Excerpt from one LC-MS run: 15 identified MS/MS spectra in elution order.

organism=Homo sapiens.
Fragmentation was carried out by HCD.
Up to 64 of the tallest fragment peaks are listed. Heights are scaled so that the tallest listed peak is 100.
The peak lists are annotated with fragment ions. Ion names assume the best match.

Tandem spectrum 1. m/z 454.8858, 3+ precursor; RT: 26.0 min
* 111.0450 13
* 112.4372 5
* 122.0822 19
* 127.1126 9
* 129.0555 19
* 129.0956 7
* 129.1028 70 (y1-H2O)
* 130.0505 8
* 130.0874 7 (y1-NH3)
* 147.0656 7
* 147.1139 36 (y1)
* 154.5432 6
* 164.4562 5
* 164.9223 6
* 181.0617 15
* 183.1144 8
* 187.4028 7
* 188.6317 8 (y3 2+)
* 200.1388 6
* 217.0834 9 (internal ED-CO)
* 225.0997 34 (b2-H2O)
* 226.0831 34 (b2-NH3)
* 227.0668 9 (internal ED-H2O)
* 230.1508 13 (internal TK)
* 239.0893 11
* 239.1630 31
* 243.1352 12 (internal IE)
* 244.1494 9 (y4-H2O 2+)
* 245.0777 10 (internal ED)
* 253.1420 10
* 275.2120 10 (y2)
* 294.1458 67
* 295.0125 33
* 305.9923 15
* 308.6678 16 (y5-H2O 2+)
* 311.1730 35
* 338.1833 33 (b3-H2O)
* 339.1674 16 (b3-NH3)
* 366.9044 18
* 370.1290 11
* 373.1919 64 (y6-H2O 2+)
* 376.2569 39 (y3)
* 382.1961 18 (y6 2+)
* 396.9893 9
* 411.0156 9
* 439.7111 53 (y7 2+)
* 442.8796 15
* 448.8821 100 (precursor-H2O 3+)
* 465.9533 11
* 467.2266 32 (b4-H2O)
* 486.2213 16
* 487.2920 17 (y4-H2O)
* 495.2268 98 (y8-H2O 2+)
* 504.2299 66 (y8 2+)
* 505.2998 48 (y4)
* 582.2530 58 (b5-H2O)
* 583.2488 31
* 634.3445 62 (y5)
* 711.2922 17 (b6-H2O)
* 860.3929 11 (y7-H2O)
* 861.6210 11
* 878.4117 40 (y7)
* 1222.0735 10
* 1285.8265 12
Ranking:
#1 QNIEDEEETKK 0.99
Modifications: none

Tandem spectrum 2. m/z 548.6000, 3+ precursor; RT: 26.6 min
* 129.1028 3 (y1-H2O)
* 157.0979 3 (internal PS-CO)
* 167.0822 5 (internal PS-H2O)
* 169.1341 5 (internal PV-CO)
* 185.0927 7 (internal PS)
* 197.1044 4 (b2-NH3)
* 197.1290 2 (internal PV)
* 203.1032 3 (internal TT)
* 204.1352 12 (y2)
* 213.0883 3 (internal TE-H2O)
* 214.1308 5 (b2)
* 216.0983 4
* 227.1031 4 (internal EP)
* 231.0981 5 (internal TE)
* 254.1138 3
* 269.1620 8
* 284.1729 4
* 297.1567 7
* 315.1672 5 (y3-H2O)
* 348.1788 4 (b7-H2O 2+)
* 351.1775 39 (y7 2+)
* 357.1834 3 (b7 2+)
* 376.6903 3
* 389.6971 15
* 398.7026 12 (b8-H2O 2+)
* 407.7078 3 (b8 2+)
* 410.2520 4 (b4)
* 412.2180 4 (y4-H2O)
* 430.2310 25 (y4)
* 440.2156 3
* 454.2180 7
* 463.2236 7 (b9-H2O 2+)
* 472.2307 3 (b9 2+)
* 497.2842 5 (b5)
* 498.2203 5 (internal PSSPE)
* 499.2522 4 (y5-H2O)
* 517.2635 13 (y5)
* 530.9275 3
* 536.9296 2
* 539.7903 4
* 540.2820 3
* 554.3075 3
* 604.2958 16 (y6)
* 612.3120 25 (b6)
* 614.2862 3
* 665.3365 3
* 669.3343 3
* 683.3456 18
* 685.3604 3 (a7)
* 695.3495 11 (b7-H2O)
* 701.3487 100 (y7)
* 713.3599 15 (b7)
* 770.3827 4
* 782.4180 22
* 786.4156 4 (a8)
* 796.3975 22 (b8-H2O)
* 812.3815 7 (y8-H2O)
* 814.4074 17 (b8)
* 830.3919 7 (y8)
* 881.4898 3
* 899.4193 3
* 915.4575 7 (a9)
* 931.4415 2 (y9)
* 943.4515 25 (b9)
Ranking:
#1 GRPVSDTTEPSSPEGK 0.90
Modifications: none
Probable second peptide in the scan: GGTVVENGVHK (2+), giving b3 216.0983, y2 284.1729, y5 554.3075, y6 683.3456, y7 782.4180, y8 881.4898

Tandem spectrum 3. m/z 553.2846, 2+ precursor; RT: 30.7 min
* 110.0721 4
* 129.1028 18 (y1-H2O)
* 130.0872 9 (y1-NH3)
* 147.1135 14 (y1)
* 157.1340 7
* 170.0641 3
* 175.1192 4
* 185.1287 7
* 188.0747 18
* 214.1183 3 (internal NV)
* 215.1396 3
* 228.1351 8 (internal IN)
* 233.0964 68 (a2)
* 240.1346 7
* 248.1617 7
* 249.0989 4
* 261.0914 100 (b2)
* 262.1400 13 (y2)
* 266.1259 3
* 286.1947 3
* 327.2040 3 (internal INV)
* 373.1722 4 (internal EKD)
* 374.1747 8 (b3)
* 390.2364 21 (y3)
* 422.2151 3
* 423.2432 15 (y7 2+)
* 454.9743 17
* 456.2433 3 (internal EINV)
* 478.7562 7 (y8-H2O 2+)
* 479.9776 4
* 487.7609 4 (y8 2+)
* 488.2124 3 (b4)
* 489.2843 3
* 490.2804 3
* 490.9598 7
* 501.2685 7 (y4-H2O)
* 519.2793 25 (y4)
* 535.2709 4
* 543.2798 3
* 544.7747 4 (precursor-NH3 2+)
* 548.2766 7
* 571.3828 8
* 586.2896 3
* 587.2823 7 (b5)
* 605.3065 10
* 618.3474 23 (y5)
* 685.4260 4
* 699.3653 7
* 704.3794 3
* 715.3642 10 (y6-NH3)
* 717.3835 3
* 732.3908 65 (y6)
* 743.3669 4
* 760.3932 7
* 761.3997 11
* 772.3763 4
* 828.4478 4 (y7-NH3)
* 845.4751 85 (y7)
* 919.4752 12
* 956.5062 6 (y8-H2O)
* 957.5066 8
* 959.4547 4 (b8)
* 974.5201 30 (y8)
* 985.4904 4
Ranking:
#1 MEINVEKDK 0.99
Modifications: none

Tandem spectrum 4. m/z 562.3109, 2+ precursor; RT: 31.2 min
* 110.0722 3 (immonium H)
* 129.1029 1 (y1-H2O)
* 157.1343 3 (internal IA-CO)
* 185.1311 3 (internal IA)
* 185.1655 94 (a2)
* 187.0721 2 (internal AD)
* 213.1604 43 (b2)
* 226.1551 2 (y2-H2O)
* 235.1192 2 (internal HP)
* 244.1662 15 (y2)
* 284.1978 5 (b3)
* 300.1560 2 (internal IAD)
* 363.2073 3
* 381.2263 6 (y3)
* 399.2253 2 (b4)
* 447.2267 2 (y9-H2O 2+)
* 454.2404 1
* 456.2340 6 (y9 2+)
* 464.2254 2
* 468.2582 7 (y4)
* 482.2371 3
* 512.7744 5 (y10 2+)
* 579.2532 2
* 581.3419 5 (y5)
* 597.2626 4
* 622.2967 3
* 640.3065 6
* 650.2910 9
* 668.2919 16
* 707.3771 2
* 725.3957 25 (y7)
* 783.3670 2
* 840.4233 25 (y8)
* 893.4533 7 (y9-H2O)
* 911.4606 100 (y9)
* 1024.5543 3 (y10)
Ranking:
#1 VIADGSLSHPK 0.99
Modifications: none

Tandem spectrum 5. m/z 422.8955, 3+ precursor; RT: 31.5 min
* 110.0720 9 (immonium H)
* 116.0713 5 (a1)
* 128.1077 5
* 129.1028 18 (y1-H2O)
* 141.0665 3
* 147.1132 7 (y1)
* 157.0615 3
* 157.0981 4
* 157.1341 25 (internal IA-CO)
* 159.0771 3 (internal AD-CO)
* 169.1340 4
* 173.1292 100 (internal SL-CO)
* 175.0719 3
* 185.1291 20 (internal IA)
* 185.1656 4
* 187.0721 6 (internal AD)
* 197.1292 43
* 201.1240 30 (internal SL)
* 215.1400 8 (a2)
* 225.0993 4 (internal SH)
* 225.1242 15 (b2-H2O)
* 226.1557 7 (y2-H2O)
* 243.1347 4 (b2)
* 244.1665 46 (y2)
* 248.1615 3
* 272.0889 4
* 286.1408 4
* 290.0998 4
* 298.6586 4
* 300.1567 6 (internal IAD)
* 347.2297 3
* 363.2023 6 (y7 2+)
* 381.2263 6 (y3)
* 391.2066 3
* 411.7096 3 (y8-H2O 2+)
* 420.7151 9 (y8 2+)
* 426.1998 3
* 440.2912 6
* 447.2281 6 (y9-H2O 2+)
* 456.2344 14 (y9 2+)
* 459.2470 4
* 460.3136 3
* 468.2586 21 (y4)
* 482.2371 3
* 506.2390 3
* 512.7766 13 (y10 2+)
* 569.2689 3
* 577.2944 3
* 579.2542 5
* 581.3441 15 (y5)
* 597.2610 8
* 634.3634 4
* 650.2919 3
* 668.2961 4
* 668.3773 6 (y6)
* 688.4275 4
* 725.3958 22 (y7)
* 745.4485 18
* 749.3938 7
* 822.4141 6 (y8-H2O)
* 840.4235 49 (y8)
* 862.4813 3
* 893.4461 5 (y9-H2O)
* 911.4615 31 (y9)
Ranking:
#1 [+42.0106]-TVIADGSLSHPK 0.99
Modifications: acetylation on the N-terminus

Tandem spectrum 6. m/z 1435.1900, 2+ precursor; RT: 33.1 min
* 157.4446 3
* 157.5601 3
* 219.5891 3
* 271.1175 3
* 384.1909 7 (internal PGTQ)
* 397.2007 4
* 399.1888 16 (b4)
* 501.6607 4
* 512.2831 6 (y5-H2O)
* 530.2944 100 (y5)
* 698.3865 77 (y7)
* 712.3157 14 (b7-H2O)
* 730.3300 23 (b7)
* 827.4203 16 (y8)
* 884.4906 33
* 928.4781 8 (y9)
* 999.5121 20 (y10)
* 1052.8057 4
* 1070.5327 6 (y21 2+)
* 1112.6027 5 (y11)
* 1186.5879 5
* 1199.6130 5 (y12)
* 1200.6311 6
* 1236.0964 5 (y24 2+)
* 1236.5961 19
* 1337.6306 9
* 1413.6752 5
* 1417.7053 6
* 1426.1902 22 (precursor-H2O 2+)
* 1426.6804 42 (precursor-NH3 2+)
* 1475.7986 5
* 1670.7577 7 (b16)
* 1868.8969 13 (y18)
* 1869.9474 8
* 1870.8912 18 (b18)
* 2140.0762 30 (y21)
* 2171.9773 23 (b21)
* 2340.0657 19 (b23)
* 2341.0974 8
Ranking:
#1 PVSDTTEPSSPEGKEESLATEPAPGTQK 0.90
Modifications: none

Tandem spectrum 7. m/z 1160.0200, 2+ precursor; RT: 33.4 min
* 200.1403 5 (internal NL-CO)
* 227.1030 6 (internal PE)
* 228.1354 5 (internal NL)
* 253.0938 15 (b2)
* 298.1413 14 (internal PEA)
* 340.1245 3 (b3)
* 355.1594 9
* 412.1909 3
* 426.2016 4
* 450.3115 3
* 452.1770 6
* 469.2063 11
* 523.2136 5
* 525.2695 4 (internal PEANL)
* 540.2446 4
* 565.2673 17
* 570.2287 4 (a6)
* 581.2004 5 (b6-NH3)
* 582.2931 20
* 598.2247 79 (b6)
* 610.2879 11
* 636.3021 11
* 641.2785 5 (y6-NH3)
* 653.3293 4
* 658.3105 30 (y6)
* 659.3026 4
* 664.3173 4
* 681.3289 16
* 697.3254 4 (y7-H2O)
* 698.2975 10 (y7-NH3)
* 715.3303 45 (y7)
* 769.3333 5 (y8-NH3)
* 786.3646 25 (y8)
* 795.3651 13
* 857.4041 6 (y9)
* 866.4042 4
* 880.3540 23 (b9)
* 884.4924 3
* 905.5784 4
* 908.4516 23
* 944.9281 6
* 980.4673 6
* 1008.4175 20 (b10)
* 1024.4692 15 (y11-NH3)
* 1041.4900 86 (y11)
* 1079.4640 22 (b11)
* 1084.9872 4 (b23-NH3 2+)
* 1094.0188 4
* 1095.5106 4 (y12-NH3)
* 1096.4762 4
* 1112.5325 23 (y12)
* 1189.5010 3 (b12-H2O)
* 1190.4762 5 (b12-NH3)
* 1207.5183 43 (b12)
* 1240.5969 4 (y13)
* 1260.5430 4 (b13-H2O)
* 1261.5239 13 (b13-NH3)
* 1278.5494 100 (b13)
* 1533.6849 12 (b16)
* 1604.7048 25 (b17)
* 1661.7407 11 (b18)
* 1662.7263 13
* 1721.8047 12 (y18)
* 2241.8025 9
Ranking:
#1 DHSSGNPGQQAQAPSAAGPEANLD 0.99
Modifications: none

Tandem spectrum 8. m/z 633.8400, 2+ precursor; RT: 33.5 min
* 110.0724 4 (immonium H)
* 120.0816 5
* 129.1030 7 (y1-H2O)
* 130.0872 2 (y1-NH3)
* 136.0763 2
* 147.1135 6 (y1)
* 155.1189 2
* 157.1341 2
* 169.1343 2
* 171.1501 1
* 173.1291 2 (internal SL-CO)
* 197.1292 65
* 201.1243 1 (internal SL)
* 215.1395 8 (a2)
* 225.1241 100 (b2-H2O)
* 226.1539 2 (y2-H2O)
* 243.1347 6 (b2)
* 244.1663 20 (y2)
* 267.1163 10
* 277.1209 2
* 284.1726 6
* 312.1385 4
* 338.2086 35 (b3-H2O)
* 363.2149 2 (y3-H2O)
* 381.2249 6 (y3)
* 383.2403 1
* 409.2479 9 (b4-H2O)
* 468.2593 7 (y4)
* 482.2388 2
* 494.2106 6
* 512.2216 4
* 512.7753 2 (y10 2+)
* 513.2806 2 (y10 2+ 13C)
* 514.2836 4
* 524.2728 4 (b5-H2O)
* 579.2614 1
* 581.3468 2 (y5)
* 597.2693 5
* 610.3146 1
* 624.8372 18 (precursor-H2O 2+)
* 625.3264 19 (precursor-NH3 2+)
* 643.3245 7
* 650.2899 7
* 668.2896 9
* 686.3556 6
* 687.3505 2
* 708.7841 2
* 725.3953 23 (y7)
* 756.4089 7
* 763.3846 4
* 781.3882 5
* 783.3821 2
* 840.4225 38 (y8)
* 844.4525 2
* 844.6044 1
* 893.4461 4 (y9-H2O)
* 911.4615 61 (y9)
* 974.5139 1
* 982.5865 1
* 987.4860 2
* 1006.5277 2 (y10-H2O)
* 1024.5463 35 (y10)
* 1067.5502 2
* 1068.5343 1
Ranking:
#1 [+42.0106]-TVIADGSLSHPK 0.99
Modifications: acetylation on the N-terminus

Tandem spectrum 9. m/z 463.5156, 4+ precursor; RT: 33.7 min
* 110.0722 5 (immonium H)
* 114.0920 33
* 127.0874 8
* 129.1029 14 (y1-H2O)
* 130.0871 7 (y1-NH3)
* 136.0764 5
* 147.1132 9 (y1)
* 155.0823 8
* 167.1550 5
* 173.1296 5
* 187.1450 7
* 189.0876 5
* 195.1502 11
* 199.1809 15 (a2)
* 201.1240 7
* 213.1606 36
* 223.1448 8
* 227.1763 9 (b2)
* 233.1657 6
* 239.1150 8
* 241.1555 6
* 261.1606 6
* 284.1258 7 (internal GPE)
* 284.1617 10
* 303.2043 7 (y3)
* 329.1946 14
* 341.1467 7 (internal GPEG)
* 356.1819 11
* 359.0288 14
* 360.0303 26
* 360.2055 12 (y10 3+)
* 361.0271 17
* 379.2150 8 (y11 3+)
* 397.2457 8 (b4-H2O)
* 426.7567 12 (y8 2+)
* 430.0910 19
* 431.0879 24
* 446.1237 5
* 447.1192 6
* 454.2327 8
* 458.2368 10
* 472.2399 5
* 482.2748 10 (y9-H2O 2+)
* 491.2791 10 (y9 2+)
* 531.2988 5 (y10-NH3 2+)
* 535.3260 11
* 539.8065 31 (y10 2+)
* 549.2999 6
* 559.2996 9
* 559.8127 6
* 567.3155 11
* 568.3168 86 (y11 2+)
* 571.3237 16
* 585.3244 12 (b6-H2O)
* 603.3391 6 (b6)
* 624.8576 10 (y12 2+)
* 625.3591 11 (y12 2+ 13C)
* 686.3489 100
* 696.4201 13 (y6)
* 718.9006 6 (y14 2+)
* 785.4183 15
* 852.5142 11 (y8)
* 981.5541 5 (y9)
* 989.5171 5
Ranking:
#1 ILSTSTIGPEGVHQKGVK 0.99
Modifications: none

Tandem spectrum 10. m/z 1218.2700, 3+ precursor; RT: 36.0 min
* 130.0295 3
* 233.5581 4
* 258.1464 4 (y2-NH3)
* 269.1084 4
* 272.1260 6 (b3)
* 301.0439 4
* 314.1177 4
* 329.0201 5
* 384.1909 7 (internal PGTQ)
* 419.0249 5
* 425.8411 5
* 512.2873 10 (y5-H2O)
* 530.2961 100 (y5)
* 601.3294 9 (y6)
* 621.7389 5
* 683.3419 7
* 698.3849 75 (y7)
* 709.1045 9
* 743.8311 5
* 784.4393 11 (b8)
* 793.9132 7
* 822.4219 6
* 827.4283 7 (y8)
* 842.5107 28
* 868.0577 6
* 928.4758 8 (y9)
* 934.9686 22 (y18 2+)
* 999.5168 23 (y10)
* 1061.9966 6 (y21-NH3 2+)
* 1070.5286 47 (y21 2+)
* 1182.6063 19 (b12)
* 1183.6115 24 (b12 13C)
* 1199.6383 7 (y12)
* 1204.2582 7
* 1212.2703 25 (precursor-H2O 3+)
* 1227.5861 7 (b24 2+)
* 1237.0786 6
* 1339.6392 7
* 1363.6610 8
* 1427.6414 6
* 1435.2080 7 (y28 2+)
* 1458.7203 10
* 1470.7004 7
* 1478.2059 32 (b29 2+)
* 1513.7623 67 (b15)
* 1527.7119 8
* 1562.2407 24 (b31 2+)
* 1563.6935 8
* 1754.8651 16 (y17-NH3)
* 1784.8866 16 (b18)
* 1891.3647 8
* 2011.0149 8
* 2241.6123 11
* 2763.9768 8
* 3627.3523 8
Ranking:
#1 AAELVSGRPVSDTTEPSSPEGKEESLATEPAPGTQK 0.90
Modifications: none

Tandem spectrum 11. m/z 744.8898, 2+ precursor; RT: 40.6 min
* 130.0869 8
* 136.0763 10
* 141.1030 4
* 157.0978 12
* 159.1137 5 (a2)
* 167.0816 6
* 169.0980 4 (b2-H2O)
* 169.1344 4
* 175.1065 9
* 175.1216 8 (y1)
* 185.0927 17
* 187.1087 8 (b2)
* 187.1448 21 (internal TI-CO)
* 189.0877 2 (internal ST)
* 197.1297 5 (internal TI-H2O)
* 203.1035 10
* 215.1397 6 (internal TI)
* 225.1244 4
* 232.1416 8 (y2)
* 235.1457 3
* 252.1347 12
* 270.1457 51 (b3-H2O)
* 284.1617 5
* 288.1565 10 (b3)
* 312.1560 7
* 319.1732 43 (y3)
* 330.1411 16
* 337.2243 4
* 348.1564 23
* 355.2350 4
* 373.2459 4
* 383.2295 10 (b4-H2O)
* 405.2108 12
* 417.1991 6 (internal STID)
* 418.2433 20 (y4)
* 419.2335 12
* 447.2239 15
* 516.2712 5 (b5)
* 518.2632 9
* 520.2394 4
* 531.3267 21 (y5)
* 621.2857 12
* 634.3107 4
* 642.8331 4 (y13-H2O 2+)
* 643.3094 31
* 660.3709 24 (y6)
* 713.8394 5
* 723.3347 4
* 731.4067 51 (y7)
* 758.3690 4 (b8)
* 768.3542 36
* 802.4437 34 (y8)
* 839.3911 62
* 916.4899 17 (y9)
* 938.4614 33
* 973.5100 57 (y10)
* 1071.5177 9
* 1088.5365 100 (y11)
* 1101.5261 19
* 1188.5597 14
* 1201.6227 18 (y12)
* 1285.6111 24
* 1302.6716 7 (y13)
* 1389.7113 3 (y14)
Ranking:
#1 VSTIDGNAAELVSGR 0.99
Modifications: none

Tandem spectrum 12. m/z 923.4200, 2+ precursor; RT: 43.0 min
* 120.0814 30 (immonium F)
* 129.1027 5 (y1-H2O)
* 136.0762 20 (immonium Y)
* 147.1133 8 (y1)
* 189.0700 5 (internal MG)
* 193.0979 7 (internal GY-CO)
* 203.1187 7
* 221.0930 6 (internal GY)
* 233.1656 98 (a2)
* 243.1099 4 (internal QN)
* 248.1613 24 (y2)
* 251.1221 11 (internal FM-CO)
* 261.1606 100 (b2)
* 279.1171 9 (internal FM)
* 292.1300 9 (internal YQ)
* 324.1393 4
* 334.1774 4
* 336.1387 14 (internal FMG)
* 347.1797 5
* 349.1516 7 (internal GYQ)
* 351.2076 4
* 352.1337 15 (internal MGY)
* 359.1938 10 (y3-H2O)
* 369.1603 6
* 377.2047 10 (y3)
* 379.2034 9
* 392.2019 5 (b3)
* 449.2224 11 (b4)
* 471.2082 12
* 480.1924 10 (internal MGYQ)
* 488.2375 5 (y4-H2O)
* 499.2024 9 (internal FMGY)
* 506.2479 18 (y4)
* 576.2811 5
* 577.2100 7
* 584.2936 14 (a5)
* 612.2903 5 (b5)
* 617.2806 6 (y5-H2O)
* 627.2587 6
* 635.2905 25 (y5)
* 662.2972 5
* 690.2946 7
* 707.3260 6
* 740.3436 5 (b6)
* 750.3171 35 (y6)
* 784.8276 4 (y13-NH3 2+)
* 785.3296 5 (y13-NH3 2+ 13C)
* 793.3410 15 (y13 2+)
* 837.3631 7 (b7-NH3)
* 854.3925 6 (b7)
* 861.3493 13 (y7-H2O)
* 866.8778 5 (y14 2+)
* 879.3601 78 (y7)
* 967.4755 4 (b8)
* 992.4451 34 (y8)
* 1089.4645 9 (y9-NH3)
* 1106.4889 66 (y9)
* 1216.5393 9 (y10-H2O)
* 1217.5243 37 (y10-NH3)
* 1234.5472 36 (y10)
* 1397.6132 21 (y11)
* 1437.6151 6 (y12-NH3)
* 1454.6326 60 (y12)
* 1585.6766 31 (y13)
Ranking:
#1 IFMGYQNIEDEEETK 0.99
Modifications: none

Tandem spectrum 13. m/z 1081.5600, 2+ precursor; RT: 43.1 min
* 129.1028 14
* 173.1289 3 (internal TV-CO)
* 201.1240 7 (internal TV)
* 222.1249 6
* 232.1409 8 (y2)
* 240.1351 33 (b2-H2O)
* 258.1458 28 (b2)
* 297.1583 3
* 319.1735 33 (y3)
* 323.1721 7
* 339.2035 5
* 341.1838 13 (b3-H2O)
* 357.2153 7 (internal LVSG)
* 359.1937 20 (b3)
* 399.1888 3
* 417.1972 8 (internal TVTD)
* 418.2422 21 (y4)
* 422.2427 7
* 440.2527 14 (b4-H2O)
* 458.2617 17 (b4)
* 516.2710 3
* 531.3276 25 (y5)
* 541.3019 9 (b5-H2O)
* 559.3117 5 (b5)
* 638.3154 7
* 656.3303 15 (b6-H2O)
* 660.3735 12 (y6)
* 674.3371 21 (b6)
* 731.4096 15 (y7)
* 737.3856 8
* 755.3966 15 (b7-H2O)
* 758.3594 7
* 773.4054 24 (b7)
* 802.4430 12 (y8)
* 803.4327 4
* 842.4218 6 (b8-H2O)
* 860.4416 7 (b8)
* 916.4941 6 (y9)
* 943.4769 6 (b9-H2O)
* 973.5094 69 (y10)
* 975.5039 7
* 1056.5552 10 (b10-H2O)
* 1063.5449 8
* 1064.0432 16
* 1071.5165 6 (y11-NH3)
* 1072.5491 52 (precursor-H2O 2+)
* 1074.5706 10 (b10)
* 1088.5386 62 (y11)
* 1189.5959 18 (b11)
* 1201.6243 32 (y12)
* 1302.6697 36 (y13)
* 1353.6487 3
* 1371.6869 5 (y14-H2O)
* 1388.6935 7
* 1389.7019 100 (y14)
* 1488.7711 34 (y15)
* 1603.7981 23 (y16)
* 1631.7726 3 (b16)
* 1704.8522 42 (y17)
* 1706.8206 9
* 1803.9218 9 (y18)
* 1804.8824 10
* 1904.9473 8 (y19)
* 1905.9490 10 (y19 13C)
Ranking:
#1 EKTVTDVSTIDGNAAELVSGR 0.99
Modifications: none

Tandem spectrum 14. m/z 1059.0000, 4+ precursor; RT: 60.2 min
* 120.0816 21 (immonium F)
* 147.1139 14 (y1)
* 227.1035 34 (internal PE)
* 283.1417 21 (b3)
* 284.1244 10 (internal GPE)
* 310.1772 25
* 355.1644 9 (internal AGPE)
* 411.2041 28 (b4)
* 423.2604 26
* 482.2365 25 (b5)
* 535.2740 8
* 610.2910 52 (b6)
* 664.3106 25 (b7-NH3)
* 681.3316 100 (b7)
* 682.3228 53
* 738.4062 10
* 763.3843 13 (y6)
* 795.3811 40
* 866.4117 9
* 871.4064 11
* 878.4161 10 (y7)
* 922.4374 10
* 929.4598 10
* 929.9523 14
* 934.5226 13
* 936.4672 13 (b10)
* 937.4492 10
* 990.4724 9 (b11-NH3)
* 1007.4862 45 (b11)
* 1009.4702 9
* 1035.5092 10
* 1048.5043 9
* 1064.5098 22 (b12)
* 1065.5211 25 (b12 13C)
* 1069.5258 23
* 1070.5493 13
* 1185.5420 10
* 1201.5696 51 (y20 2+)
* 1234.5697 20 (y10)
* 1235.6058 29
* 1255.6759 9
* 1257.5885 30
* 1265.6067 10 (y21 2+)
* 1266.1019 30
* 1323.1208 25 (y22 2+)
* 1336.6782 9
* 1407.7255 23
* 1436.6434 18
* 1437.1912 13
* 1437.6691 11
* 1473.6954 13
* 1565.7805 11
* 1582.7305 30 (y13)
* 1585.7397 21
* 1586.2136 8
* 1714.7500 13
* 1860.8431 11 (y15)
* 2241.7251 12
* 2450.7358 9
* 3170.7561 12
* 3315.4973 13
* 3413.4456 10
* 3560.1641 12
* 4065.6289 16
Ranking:
#1 PGQQAQAPSAAGPEANLDQPVTMIFMGYQNIEDEEETKK 0.90
Modifications: none

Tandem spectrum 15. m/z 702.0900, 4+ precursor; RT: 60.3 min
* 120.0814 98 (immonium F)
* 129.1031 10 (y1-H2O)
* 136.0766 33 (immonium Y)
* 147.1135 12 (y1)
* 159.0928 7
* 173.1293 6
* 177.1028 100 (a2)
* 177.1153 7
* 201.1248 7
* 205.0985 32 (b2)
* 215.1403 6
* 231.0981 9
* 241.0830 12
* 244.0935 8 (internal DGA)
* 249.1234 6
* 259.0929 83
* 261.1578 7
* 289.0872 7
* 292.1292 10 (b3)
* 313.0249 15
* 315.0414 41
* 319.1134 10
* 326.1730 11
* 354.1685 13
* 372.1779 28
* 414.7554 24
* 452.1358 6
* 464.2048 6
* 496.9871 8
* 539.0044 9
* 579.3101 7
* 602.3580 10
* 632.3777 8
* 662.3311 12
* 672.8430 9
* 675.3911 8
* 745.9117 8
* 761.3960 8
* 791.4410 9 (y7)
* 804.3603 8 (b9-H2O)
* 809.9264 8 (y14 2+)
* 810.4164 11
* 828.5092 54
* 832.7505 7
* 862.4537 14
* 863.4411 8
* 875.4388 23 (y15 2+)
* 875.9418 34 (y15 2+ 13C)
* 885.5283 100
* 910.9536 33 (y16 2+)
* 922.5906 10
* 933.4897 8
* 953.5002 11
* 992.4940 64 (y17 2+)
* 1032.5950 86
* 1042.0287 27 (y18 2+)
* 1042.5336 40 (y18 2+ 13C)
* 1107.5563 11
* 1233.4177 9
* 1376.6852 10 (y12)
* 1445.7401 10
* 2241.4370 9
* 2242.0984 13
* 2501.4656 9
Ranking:
#1 GFSSTDGAVYAMEINVEKDKQTGETK 0.90
Modifications: none